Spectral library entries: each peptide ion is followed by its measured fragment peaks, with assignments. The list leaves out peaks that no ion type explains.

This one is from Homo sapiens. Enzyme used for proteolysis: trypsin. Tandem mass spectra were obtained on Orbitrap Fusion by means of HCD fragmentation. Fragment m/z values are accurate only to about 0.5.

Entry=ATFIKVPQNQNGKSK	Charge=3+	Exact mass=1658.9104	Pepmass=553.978
mass/charge;Int.;Annotation
1000.60;9999;y9
500.99;6774;y9²⁺
614.54;6044;y11²⁺
744.70;5912;y13²⁺
1001.60;5228;y9 M+1
129.10;5198;y1-H2O
671.14;5023;y12²⁺
145.06;4140;a2
173.08;3516;b2
496.90;2871;y13³⁺
302.16;2515;b3-H2O or y8³⁺
775.47;2470;y7
983.54;2450;y9-NH3
120.22;1842;Imm-F
661.48;1763;y6
660.46;1735;b6
1099.64;1728;y10
984.56;1143;y9-NH3 M+1
776.44;1111;y7 M+1
795.13;1034;y14²⁺
388.23;914;y7²⁺
1100.65;883;y10 M+1
1227.82;624;y11
903.59;589;y8
886.51;540;y8-NH3
1082.59;454;y10-NH3
1228.75;444;y11 M+1
1210.70;218;y11-NH3
1083.68;187;y10-NH3 M+1
How sure: 0.99

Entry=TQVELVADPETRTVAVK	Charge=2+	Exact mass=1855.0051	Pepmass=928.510
mass/charge;Int.;Annotation
1000.63;9999;y9
1186.69;4257;y11
230.16;3860;b2
1001.69;3175;y9 M+1
1285.79;2773;y12
571.34;2260;b5
458.24;2167;b4
1115.69;2080;y10
1187.72;1933;y11 M+1
329.22;1557;b3
814.21;1365;y15²⁺
670.47;1361;b6
1398.89;1322;y13
1286.81;1179;y12 M+1
1527.86;1132;y14
774.56;976;y7
553.39;965;b5-H2O
129.14;922;y1-H2O
147.16;889;y1
1116.66;853;y10 M+1
700.10;845;y13²⁺
764.78;822;y14²⁺
543.43;768;a5
741.51;754;b7
642.44;748;a6
653.36;717;b6-NH3
671.60;648;b6 M+1
317.32;645;y3
246.25;631;y2
1528.91;629;y14 M+1
441.25;597;b4-NH3
229.19;573;y2-NH3
652.35;573;b6-H2O
1627.06;543;y15
1399.90;541;y13 M+1
572.37;479;b5 M+1
440.22;473;b4-H2O
How sure: 0.99

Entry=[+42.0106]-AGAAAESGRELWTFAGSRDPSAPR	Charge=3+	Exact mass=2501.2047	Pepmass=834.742
mass/charge;Int.;Annotation
988.73;9999;b19²⁺
527.37;4575;y5
829.10;1611;prec-H2O³⁺
813.62;637;b9
242.16;627;b3
313.27;537;b4
1116.38;493;b22²⁺
1055.59;360;b11
214.21;312;a3
384.34;265;b5
175.18;249;y1
171.12;243;b2
642.52;227;y6
159.08;175;Imm-W
272.28;162;y2
1241.54;161;b12
How sure: 0.99